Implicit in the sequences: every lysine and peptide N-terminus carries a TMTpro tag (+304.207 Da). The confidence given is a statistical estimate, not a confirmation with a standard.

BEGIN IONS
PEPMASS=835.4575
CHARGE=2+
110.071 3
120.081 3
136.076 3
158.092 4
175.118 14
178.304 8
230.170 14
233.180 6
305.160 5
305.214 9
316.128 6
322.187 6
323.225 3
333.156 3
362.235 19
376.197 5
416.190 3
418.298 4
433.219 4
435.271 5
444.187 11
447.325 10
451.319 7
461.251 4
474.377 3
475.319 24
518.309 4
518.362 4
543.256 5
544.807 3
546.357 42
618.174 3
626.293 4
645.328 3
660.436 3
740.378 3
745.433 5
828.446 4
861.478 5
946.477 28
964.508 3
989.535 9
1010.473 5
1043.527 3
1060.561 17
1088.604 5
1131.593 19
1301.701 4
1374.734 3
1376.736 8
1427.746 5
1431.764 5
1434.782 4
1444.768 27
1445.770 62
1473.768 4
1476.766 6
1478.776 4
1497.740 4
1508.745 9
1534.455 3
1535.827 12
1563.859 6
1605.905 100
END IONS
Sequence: GIAPW[Dioxidation]QVM[Oxidation]LFR (0.90)
Modifications: dioxidation on W5 and oxidation on M8 | Elemental formula: C71[13C]7H121N17[15N]2O19S | Monoisotopic mass: 1668.8982 Da | Explained intensity: 37% | Bonds covered: 9 of 10 | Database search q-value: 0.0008 | Species: Mus musculus | Residues the ladder does not order: P4-W5
Annotation: 175.118 -> y_1 | 322.187 -> y_2 | 435.271 -> y_3 | 362.235 -> b_1 | 475.319 -> b_2 | 546.357 -> b_3 | 861.478 -> b_5 | 989.535 -> b_6 | 1088.604 -> b_7 | 158.092 -> y_1-NH3 | 305.160 -> y_2-NH3 | 518.309 -> y_4-CH4SO | 745.433 -> y_6-CH4SO | 1010.473 -> y_7-NH3 | 1060.561 -> y_8-CH4SO | 1131.593 -> y_9-CH4SO | 1478.776 -> b_10-NH3 | 447.325 -> a_2 | 518.362 -> a_3 | 444.187 -> PW[Dioxidation]Q internal | 543.256 -> PW[Dioxidation]QV internal | 120.081 -> imm. F | 305.214 -> intact tag

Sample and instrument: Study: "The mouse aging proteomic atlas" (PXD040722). Sample origin: Mus musculus. Sample conditions: strain: C57BL/6J; genotype: wild type; mixed in run: ages 6, 15, 24 and 30 months. The digest was prepared with trypsin. Spectrometer: Orbitrap Fusion Lumos.